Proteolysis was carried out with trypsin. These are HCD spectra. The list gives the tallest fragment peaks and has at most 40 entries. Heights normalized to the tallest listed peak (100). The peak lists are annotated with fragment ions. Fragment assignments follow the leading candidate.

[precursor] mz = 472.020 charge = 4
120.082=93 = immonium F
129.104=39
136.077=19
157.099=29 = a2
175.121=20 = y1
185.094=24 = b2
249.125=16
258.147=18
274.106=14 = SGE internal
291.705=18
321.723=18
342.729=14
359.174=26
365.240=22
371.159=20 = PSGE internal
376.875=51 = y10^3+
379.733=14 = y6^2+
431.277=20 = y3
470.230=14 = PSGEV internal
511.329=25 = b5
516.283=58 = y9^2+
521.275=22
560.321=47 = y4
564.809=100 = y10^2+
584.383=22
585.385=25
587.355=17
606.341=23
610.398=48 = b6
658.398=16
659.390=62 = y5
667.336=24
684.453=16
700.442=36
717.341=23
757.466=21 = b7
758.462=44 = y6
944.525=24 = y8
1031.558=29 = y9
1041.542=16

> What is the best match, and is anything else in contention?
SPVKVVFPSGEVVEQKR
Chance of being right: 90%